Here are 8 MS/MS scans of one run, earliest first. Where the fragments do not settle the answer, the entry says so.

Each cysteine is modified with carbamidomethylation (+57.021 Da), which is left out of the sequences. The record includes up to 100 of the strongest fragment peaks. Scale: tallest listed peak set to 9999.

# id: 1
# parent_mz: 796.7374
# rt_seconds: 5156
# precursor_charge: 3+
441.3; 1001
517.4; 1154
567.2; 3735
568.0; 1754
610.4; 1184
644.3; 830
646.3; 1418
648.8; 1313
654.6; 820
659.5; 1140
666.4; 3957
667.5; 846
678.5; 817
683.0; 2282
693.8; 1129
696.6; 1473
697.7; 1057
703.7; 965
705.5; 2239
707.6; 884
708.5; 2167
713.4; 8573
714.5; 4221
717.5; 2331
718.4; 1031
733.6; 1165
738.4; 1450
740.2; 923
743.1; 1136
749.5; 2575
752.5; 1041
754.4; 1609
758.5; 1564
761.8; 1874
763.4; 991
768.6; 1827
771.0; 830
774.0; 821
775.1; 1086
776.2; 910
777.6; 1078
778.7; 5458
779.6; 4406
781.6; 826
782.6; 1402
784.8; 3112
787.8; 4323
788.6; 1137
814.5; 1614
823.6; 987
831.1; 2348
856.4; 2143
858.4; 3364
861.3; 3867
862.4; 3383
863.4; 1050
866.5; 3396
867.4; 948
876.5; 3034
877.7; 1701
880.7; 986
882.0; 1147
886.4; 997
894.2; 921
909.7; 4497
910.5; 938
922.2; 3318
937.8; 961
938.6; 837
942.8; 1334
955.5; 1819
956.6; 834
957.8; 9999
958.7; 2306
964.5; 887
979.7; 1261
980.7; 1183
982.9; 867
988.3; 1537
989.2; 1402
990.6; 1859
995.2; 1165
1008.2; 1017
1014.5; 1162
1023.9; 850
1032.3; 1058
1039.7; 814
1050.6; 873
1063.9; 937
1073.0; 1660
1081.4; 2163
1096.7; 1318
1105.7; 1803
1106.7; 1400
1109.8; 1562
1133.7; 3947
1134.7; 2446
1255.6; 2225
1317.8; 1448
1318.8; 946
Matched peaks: 666.4 = y(5), 866.5 = y(7) +SL, 1133.7 = y(10) +PGL, 717.5 = y(13)++ +EGN, 831.1 = y(16)++ +AGV, 856.4 = b(9), 955.5 = b(10) +V, 705.5 = b(15)++, 667.5 = y(5) isotope, 867.4 = y(7) isotope, 956.6 = b(10) isotope, 1134.7 = y(10) isotope
Call: IINATSQAGVEGNPGLSLYCSTK(+8)
Certainty: confident, 99%
Lower-ranked matches: none found
Modifications: a heavy SILAC label on K23
Intensity explained: 15%
Bonds covered: 7 of 22
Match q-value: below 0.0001
Protein's organism: Staphylococcus aureus
Neutral mass: 2387.190 Da

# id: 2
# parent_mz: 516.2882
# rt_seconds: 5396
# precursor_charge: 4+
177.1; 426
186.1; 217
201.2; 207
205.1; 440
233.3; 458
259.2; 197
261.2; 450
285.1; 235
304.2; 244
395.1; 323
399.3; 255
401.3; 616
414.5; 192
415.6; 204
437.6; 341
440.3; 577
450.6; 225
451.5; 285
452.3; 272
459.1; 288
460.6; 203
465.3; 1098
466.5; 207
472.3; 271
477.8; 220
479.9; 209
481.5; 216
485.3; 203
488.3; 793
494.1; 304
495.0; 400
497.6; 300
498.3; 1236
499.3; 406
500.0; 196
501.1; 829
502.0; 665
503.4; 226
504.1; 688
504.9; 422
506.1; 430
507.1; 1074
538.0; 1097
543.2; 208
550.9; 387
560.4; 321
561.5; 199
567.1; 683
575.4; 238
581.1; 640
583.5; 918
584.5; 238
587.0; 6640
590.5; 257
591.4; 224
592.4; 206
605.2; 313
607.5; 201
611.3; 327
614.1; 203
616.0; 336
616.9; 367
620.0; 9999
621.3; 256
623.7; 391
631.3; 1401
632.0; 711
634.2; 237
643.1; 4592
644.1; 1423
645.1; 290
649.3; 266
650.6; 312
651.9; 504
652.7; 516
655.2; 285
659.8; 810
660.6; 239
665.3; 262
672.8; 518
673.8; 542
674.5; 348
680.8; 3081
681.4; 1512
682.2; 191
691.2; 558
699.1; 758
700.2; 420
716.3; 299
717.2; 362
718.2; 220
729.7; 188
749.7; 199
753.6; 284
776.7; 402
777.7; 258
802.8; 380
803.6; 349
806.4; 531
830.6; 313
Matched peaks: 538.0 = y(14)+++, 587.0 = y(15)+++ +F, 620.0 = y(16)+++ +V, 205.1 = b(2) +GF, 304.2 = b(3) +V
Call: GFVFNTVDIK(+8)DGELK(+8)EVK(+8)
Certainty: probable, 85%
Lower-ranked matches: none found
Modifications: a heavy SILAC label on K10, a heavy SILAC label on K15 and a heavy SILAC label on K18
Intensity explained: 28%
Bonds covered: 3 of 17
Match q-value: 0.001
Protein's organism: Staphylococcus aureus
Neutral mass: 2061.124 Da

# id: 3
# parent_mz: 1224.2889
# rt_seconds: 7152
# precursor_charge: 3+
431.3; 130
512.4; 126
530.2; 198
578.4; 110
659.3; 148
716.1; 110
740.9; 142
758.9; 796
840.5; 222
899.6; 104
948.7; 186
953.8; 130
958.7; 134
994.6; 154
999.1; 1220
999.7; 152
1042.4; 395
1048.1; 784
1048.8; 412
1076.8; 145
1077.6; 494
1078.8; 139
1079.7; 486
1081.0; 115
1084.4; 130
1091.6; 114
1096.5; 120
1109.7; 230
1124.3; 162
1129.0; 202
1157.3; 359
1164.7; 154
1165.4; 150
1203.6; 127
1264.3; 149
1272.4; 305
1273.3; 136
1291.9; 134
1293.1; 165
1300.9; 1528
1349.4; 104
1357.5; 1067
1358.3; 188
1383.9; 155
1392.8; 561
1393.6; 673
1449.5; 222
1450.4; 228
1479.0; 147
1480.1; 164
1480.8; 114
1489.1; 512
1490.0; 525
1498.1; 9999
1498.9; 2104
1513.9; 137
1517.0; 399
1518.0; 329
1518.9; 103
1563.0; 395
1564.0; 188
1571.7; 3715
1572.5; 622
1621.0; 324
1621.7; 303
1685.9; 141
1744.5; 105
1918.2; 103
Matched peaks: 1077.6 = y(9), 1517.0 = y(13), 758.9 = y(13)++, 840.5 = y(14)++ +Y, 1079.7 = y(19)++, 1129.0 = y(20)++ +V, 1272.4 = y(23)++ +TNA, 1300.9 = y(24)++ +G, 1357.5 = y(25)++ +L, 1392.8 = y(26)++ +A, 1449.5 = y(27)++ +I, 1498.1 = y(28)++ +P, 999.1 = y(28)+++, 1571.7 = y(29)++ +F, 1048.1 = y(29)+++, 1621.0 = y(30)++ +V, 1078.8 = y(9) isotope, 1518.0 = y(13) isotope
Call: SDVEVFPIALGTNAVGGHNLYPNLDEEQGK(+8)DVVR(+10)
Certainty: probable, 90%
Lower-ranked matches: none found
Modifications: a heavy SILAC label on K30 and a heavy SILAC label on R34
Intensity explained: 65%
Bonds covered: 13 of 33
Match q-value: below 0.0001
Protein's organism: Staphylococcus aureus
Neutral mass: 3669.845 Da

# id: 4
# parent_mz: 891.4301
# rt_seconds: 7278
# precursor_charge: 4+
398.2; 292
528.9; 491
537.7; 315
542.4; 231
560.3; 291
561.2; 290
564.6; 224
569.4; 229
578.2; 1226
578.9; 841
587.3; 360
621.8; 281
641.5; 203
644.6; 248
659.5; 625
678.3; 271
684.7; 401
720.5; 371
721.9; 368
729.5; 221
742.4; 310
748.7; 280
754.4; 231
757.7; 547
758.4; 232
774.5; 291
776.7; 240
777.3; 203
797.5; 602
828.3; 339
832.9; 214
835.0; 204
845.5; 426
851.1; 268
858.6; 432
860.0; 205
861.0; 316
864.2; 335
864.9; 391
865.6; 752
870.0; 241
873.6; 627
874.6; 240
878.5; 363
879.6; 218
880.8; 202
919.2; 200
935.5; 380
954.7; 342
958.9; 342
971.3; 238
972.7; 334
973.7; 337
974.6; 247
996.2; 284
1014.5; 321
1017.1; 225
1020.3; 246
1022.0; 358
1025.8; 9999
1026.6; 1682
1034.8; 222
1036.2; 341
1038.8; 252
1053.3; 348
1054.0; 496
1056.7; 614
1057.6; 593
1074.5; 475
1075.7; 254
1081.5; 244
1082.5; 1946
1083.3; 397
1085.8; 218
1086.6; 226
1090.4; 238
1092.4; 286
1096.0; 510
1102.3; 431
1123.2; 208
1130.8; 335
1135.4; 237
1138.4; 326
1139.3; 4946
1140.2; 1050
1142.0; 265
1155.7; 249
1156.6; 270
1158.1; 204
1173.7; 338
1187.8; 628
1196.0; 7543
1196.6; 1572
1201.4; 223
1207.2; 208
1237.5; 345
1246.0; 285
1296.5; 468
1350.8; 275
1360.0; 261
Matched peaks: 1025.8 = y(17)++, 1082.5 = y(18)++ +I, 1139.3 = y(19)++ +N, 1196.0 = y(20)++ +I, 560.3 = b(5), 659.5 = b(6) +V, 774.5 = b(7) +D, 845.5 = b(8) +A, 1074.5 = b(11) +GAT, 1173.7 = b(12) +V, 1075.7 = b(11) isotope
Call: CVQTAVDAGATVINIPDTVGYSYHDEYAHIFK(+8)
Certainty: probable, 90%
Lower-ranked matches: none found
Modifications: a heavy SILAC label on K32
Intensity explained: 45%
Bonds covered: 9 of 31
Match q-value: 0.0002
Protein's organism: Staphylococcus aureus
Neutral mass: 3561.691 Da

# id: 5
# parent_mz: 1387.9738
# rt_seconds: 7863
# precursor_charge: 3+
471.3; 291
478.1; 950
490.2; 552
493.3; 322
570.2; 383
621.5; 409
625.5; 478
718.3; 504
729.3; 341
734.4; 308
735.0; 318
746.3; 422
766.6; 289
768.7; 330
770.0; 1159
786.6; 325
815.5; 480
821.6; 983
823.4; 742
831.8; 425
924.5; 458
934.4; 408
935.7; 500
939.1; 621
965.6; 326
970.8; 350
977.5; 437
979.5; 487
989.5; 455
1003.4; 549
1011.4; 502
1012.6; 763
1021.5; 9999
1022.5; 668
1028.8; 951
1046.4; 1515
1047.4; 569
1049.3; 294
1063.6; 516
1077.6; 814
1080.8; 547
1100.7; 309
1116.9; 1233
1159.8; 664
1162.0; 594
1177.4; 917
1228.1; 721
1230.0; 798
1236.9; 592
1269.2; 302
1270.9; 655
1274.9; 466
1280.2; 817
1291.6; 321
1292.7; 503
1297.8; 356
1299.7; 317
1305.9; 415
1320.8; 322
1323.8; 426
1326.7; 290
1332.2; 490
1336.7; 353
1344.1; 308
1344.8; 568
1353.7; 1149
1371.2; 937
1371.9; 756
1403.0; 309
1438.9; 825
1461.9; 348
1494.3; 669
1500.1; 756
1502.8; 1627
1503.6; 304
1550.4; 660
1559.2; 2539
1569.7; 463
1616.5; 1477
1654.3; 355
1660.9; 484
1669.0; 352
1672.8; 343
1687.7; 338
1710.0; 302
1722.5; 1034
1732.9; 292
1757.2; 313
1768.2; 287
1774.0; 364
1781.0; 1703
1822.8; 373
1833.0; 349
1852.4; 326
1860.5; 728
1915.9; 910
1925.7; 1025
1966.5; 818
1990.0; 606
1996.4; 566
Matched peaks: 621.5 = y(5), 734.4 = y(6) +L, 821.6 = y(7) +S, 934.4 = y(8) +I, 1291.6 = y(11) +NDQ, 1438.9 = y(12) +F, 1781.0 = y(15) +NEV, 1021.5 = y(17)++ +PY, 1559.2 = y(27)++, 1722.5 = y(30)++ +TLI, 1046.4 = b(9), 1077.6 = y(18)++ or y(28)+++, 1047.4 = b(9) isotope
Call: SNIECDTLILDNESTSDTIPYNEVFNDQISLEHEAK(+8)
Certainty: probable, 90%
Lower-ranked matches: none found
Modifications: a heavy SILAC label on K36
Intensity explained: 31%
Bonds covered: 10 of 35
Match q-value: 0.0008
Protein's organism: Staphylococcus aureus
Neutral mass: 4160.900 Da

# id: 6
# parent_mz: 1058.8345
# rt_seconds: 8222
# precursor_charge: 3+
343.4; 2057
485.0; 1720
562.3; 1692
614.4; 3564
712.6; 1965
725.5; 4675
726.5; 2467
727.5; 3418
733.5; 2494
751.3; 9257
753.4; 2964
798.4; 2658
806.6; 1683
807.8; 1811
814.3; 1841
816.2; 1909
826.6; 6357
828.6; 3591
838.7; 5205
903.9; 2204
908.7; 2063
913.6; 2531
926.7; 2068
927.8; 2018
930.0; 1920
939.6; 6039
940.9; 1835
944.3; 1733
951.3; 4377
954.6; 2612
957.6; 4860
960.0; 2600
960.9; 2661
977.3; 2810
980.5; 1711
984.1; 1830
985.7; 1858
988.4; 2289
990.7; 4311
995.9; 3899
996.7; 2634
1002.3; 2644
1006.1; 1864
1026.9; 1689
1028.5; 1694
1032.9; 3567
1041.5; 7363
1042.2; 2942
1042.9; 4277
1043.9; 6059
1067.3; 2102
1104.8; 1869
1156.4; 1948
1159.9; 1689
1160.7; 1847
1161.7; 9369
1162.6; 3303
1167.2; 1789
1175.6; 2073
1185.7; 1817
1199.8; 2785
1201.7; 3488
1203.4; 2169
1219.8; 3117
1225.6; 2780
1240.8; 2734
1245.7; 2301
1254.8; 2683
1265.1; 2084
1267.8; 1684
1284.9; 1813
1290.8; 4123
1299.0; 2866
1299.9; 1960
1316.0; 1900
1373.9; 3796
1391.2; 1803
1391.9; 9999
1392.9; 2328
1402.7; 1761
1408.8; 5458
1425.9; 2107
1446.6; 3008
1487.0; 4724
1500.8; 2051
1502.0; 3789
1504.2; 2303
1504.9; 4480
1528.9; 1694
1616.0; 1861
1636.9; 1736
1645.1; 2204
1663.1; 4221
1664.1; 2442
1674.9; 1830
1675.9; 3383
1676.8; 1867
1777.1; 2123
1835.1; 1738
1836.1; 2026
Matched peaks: 343.4 = y(3) +STK(+8), 725.5 = y(7), 826.6 = y(8) +T, 939.6 = y(9) +I, 1199.8 = y(11) +EM, 1500.8 = y(14) +PGF, 751.3 = y(14)++, 995.9 = y(18)++, 1267.8 = y(23)++, 1425.9 = y(26)++ +GQM, 712.6 = b(8), 1185.7 = b(12), 1674.9 = b(16), 1225.6 = b(23)++, 1502.0 = b(29)-H2O++, 1028.5 = a(11), 726.5 = y(7) isotope
Call: GIPGGQMANTEEVENFPGFEMITGPDLSTK(+8)
Certainty: probable, 90%
Lower-ranked matches: none found
Modifications: a heavy SILAC label on K30
Intensity explained: 19%
Bonds covered: 10 of 29
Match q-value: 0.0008
Protein's organism: Staphylococcus aureus
Neutral mass: 3173.482 Da

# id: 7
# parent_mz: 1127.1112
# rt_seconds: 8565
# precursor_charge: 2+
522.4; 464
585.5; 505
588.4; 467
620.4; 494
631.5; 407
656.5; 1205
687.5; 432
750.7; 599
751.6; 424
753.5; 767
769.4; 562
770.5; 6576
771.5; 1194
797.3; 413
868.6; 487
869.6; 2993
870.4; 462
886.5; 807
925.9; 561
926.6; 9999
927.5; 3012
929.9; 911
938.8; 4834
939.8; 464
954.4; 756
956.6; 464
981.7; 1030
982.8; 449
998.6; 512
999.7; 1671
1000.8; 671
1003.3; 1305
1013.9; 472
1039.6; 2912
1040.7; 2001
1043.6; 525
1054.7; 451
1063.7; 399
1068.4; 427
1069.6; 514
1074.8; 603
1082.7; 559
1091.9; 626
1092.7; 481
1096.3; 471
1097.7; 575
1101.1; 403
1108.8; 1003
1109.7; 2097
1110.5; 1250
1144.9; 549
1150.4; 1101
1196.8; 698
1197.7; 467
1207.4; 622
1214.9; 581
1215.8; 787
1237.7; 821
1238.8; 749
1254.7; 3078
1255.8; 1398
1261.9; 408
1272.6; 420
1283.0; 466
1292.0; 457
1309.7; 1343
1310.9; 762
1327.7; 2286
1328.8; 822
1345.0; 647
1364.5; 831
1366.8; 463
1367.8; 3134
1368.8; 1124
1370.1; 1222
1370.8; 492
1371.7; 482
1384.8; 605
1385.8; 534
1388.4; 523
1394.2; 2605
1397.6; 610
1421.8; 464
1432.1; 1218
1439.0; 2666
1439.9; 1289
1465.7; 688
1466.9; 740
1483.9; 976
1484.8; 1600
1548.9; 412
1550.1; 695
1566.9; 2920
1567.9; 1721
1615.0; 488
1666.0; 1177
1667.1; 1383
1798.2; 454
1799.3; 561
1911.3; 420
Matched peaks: 585.5 = y(5), 656.5 = y(6) +A, 770.5 = y(7) +N, 926.6 = y(9) +GV, 1039.6 = y(10) +L, 1254.7 = y(12) +QS, 1367.8 = y(13) +L, 1439.0 = y(14) +A, 1566.9 = y(15) +Q, 1666.0 = y(16) +V, 938.8 = y(18)++ +PI, 1003.3 = y(19)++ +E, 588.4 = b(5), 687.5 = b(6) +V, 886.5 = b(8) +QA, 999.7 = b(9) +L, 1214.9 = b(11) +QS, 1384.8 = b(13) +LG, 1483.9 = b(14) +V, 1798.2 = b(17) +NAE, 753.5 = y(7)-NH3, 1237.7 = y(12)-NH3, 1421.8 = y(14)-NH3, 1548.9 = y(15)-H2O, 868.6 = b(8)-H2O, 981.7 = b(9)-H2O, 1196.8 = b(11)-H2O, 1366.8 = b(13)-H2O, 1466.9 = b(14)-NH3, 869.6 = y(8) or b(8)-NH3, 1109.7 = b(10)-H2O or y(11)-NH3, 771.5 = y(7) isotope, 927.5 = y(9) isotope, 982.8 = b(9)-H2O isotope, 1000.8 = b(9) isotope, 1040.7 = y(10) isotope, 1238.8 = y(12)-NH3 isotope, 1255.8 = y(12) isotope, 1368.8 = y(13) isotope, 1385.8 = b(13) isotope, 1439.9 = y(14) isotope, 1567.9 = y(15) isotope, 1667.1 = y(16) isotope, 1799.3 = b(17) isotope
Call: FTEPIVQALQSLGVNAELTGR(+10)
Certainty: confident, 99%
Lower-ranked matches: none found
Modifications: a heavy SILAC label on R21
Intensity explained: 65%
Bonds covered: 14 of 20
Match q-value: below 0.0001
Protein's organism: Staphylococcus aureus
Neutral mass: 2252.208 Da

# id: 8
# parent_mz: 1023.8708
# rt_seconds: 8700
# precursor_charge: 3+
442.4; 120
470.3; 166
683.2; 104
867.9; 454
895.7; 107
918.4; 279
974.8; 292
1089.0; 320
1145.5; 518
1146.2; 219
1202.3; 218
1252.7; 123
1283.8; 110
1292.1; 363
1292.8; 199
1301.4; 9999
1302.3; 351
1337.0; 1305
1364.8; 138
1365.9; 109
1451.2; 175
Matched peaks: 918.4 = y(16)++, 974.8 = y(17)++ +L, 1089.0 = y(19)++ +DL, 1145.5 = y(20)++ +L, 470.3 = b(5)
Call: LGDLAPTLLDLLNVEQPEDMTGESLIK(+8)H
Certainty: possible, 60%
Lower-ranked matches: none found
Neutral mass: 3068.591 Da

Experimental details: The sample derives from Staphylococcus aureus subsp. aureus str. Newman. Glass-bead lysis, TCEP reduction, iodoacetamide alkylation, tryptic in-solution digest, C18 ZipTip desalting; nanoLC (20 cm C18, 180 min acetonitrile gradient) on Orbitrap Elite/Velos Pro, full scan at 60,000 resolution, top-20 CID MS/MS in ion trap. The proteins had been digested by trypsin. Frag. method: CID. MS2 resolution: low (0.5 m/z tolerance).